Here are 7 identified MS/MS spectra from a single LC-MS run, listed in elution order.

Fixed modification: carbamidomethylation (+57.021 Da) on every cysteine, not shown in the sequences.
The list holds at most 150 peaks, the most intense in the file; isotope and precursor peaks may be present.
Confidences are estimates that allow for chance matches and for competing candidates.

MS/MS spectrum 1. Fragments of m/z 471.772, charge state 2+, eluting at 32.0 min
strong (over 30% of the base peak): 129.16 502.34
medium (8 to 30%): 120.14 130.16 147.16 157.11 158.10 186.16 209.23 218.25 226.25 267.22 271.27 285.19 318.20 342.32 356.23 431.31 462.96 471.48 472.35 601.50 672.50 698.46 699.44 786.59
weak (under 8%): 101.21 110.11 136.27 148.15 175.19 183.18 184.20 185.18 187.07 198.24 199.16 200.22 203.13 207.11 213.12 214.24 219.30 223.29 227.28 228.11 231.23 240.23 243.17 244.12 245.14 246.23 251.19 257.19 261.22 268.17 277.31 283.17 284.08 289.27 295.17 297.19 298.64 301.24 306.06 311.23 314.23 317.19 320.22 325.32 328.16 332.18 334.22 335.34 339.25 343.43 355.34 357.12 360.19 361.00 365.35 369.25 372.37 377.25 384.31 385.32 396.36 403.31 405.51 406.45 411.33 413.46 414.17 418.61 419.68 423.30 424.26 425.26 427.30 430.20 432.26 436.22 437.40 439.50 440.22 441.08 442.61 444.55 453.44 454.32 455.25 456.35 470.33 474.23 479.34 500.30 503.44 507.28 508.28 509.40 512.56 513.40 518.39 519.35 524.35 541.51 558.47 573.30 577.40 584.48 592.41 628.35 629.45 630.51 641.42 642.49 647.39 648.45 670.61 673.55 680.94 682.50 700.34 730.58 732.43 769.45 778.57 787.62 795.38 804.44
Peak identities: 147.16 [y1 +K]; 246.23 [y2 +V]; 431.31 [y4 +NA]; 502.34 [y5 +A]; 601.50 [y6 +V]; 672.50 [y7 +A]; 786.59 [y8 +N]; 157.11 [b2 +GV]; 271.27 [b3 +N]; 342.32 [b4 +A]; 423.30 [b5-H2O]; 424.26 [b5-NH3]; 129.16 [a2]; 314.23 [a4]; 462.96 [parent-H2O++]; 432.26 [y4 iso1]; 503.44 [y5 iso1]; 673.55 [y7 iso1]; 787.62 [y8 iso1]
Top hit: GVNAVANAVK (confidence 0.99)
Molecular formula: C40H71N13O13 | Calculated mass: 941.5294 Da | Observed mass: 941.529 Da | Residues the ladder does not order: G1-V2, N7-A8

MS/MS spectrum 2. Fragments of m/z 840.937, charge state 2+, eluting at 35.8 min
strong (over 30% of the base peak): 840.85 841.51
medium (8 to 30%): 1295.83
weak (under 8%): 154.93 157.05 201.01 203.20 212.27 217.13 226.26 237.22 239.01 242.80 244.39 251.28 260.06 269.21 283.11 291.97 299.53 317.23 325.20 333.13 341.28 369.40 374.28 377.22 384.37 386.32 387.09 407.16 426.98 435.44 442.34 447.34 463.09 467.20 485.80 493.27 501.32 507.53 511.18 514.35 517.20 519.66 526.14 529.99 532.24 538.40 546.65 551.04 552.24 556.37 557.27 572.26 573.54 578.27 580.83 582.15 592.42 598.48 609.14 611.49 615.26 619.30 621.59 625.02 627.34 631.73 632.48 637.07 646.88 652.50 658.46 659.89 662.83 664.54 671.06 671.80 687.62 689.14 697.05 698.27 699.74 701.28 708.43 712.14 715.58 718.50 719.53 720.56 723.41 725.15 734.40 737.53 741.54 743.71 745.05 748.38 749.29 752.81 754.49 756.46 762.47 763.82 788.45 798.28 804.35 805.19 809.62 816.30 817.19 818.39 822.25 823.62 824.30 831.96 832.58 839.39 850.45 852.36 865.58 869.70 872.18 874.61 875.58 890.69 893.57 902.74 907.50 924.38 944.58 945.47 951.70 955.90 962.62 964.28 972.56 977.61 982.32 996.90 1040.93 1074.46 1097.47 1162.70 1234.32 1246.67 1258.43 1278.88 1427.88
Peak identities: 386.32 [y3 +NPR]; 501.32 [y4 +D]; 944.58 [y8]; 1427.88 [y13]; 737.53 [b7]; 1295.83 [b12]; 157.05 [y1-H2O]; 237.22 [b2-NH3]; 1162.70 [b11-H2O]; 226.26 [a2]; 831.96 [parent-H2O++]; 945.47 [y8 iso1]
Top hit: RPIVAAESEQVDNPR (confidence 0.85)
Molecular formula: C70H117N23O25 | Calculated mass: 1679.8591 Da | Observed mass: 1679.859 Da | Residues the ladder does not order: R1-P2, I3-E7, S8-V11, N13-R15

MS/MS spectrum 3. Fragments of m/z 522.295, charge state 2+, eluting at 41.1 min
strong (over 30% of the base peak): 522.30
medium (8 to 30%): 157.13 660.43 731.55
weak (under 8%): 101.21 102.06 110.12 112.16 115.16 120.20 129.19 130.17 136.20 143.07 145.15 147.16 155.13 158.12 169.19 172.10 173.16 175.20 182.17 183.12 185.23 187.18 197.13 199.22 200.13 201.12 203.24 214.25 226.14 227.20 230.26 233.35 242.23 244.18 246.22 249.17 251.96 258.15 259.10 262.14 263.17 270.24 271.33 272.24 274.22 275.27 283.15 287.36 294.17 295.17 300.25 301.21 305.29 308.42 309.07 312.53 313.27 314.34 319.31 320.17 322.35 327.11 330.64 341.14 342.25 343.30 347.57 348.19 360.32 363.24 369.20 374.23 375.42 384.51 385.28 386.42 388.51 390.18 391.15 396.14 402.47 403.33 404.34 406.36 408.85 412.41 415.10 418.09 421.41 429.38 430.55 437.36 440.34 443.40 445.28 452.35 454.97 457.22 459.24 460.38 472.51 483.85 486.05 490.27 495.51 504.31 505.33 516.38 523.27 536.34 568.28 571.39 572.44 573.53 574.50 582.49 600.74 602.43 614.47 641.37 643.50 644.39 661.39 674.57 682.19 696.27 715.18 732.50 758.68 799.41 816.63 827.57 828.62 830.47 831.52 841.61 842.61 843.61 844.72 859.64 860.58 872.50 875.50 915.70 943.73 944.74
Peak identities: 175.20 [y1 +R]; 274.22 [y2 +V]; 403.33 [y3 +E]; 516.38 [y4 +I]; 573.53 [y5 +G]; 660.43 [y6 +S]; 731.55 [y7 +A]; 859.64 [y8 +Q]; 185.23 [b2 +AI]; 313.27 [b3 +Q]; 641.37 [b7]; 157.13 [a2 or y1-H2O]; 404.34 [y3 iso1]; 574.50 [y5 iso1]; 661.39 [y6 iso1]; 732.50 [y7 iso1]; 860.58 [y8 iso1]
Top hit: AIQASGIEVR (confidence 0.99)
Molecular formula: C44H78N14O15 | Calculated mass: 1042.5771 Da | Observed mass: 1042.575 Da | Residues the ladder does not order: A1-I2

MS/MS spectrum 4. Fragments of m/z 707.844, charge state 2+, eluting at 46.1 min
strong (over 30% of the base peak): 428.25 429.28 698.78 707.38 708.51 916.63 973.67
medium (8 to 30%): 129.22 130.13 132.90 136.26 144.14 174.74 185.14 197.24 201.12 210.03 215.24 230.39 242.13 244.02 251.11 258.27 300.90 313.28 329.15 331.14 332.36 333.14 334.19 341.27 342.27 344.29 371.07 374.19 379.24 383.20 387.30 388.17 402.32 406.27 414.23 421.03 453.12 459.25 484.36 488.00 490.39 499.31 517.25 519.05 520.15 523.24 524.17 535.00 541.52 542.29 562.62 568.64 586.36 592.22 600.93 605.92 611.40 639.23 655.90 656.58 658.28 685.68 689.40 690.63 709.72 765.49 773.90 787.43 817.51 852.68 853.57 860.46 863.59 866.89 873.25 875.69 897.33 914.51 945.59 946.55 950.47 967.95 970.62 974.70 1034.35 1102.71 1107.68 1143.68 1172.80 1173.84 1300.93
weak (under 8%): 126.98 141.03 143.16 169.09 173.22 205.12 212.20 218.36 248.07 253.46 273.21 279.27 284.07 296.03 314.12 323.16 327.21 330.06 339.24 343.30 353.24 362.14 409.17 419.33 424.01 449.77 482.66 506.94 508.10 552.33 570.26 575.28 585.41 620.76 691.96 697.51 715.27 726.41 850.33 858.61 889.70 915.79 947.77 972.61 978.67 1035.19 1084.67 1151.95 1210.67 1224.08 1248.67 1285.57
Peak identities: 916.63 [y8]; 973.67 [y9 +G]; 1102.71 [y10 +E]; 1173.84 [y11 +A]; 129.22 [b2 +GA]; 242.13 [b3 +I]; 313.28 [b4 +A]; 499.31 [b6 +EG]; 698.78 [parent-H2O++]; 974.70 [y9 iso1]
Top hit: GAIAEGPSGIEEER (confidence 0.99)
Molecular formula: C58H95N17O24 | Calculated mass: 1413.6736 Da | Observed mass: 1413.673 Da | Residues the ladder does not order: G1-A2, P7-R14

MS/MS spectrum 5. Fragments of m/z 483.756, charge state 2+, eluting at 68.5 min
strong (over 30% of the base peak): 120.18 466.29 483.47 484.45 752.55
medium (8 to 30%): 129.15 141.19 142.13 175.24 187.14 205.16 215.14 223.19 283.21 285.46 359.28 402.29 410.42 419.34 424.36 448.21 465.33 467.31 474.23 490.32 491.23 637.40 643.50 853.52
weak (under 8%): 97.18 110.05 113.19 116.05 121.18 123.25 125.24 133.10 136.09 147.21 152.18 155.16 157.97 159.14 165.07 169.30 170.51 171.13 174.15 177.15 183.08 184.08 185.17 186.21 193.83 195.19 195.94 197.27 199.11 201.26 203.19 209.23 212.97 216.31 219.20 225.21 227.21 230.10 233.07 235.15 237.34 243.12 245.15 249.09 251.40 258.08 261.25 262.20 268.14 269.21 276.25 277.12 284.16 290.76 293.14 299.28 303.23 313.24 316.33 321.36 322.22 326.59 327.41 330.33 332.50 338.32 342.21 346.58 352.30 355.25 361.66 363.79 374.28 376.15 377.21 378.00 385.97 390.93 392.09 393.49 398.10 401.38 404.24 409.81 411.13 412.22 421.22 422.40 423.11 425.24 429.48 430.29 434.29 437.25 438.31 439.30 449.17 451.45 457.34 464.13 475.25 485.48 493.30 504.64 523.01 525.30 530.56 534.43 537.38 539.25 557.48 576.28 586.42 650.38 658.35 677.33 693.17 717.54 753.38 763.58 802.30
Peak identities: 175.24 [y1 +R]; 322.22 [y2 +F]; 419.34 [y3 +P]; 490.32 [y4 +A]; 637.40 [y5 +F]; 752.55 [y6 +D]; 853.52 [y7 +T]; 215.14 [b2 +LT]; 330.33 [b3 +D]; 187.14 [a2]; 120.18 [F immonium]; 753.38 [y6 iso1]
Top hit: LTDFAPFR (confidence 0.99)
Molecular formula: C46H67N11O12 | Calculated mass: 965.4971 Da | Observed mass: 965.497 Da | Residues the ladder does not order: none

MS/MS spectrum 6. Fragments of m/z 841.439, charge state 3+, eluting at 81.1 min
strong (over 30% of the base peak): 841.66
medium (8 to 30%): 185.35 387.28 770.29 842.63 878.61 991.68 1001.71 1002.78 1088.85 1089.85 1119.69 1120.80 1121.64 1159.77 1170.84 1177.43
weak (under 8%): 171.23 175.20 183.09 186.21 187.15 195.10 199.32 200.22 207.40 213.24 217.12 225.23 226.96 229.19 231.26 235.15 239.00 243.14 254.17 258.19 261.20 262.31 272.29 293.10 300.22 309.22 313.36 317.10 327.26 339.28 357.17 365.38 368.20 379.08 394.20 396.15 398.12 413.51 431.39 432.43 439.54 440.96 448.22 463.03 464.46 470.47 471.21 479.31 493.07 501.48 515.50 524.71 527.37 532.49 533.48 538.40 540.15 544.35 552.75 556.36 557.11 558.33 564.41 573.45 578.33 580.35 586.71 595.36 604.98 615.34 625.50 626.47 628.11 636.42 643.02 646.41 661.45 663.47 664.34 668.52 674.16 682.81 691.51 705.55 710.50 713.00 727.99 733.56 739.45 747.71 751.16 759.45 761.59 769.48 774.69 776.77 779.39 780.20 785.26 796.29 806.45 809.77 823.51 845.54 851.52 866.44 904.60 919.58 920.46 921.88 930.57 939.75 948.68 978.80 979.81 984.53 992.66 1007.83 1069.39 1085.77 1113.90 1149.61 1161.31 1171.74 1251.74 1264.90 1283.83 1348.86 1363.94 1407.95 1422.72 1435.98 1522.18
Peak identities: 175.20 [y1 +R]; 262.31 [y2 +S]; 448.22 [y4 +VS]; 663.47 [y6 +QS]; 776.77 [y7 +L]; 904.60 [y8 +Q]; 1001.71 [y9 +P]; 1088.85 [y10 +S]; 1159.77 [y11 +A]; 171.23 [b2 +GL]; 1149.61 [b11]; 1363.94 [b13 +TL]; 682.81 [b13++]; 930.57 [b18++]; 573.45 [b6-H2O]; 1089.85 [y10 iso1]
Top hit: GLGAEYRPGTFTLASPQLQSVSSR (confidence 0.98)
Molecular formula: C110H176N32O36 | Calculated mass: 2521.2925 Da | Observed mass: 2521.295 Da | Residues the ladder does not order: G1-L2, G3-F11, T12-L13, Q19-S20, V21-S22

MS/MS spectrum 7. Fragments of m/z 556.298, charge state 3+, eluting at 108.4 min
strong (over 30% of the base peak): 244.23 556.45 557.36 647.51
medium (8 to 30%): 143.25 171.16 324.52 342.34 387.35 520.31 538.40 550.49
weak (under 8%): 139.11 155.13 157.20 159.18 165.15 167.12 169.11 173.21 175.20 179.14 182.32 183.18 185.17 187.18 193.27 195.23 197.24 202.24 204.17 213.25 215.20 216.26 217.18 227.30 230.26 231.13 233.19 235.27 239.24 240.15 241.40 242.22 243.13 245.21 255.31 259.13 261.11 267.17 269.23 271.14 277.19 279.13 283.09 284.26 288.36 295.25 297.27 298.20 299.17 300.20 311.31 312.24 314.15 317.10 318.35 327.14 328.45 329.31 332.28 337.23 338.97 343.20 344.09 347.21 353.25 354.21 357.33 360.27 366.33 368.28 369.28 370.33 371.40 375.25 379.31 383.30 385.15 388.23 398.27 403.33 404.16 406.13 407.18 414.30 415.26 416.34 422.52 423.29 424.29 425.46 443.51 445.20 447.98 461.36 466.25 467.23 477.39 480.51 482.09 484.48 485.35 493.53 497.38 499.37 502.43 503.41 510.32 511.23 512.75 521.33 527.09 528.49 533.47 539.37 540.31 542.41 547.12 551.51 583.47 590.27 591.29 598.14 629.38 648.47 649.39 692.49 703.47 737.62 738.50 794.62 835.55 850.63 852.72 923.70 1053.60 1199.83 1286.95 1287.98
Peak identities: 175.20 [y1 +R]; 288.36 [y2 +I]; 387.35 [y3 +V]; 647.51 [y5 +PY]; 794.62 [y6 +F]; 923.70 [y7 +E]; 692.49 [y11++]; 171.16 [b2 +AV]; 157.20 [y1-H2O]; 369.28 [y3-H2O]; 143.25 [a2]; 388.23 [y3 iso1]; 648.47 [y5 iso1]
Top hit: AVLPSFEEFPYVIR (confidence 0.99)
Molecular formula: C81H119N17O21 | Calculated mass: 1665.8766 Da | Observed mass: 1665.872 Da | Residues the ladder does not order: A1-V2, P4-E7, P10-Y11

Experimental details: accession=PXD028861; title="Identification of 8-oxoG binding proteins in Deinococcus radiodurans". The sample material stems from Deinococcus radiodurans R1 = ATCC 13939 = DSM 20539. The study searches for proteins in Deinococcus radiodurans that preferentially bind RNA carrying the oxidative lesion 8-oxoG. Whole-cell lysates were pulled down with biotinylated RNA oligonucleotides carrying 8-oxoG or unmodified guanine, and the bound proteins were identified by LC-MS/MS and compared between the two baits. The protease here was trypsin. The technique used to fragment the peptides was HCD. Expect fragment mass errors of up to 0.5 m/z.